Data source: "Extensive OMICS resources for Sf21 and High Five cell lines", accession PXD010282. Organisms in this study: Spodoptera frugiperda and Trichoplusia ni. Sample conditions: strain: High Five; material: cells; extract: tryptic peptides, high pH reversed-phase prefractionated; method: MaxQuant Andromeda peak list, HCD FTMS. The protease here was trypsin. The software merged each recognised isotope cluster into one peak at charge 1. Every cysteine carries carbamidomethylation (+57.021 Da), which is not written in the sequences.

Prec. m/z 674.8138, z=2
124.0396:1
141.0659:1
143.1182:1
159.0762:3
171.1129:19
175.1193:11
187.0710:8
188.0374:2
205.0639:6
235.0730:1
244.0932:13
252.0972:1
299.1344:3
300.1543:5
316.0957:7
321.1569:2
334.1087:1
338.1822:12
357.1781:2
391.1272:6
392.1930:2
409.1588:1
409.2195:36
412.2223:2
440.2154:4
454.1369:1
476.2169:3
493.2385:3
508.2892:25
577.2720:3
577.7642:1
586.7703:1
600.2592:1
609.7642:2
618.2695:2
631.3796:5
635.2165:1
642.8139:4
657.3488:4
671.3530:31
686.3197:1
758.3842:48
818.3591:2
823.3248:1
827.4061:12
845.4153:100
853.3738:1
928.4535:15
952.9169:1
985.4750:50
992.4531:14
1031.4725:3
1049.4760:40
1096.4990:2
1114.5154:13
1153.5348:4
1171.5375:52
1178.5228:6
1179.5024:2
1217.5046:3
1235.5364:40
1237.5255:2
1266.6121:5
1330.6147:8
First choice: IGEGM[Oxidation]SSYVAYR
Probability: 0.99
Elemental formula: C58H89N15O20S; Bond coverage: 11 of 11; Measured neutral mass: 1347.613 Da; Residues the ladder does not order: none
What each peak is:
- 143.1182: a2
- 159.0762: GE-CO internal
- 171.1129: b2
- 175.1193: y1
- 187.0710: GE internal
- 205.0639: GM[Oxidation] internal
- 235.0730: M[Oxidation]S internal
- 244.0932: GEG internal
- 300.1543: b3
- 316.0957: EGM[Oxidation]-H2O internal
- 321.1569: y2-NH3
- 334.1087: EGM[Oxidation] internal
- 338.1822: y2
- 357.1781: b4
- 391.1272: GEGM[Oxidation] internal
- 392.1930: y3-NH3
- 409.2195: y3
- 440.2154: b5-CH4SO
- 508.2892: y4
- 609.7642: y11-NH3^2+
- 618.2695: y11^2+
- 642.8139: parent-CH4SO^2+
- 671.3530: y5
- 758.3842: y6
- 823.3248: b8-H2O
- 827.4061: y7-H2O
- 845.4153: y7
- 928.4535: y8-CH4SO
- 985.4750: y9-CH4SO
- 992.4531: y8
- 1031.4725: y9-H2O
- 1049.4760: y9
- 1114.5154: y10-CH4SO
- 1171.5375: y11-CH4SO
- 1178.5228: y10
- 1235.5364: y11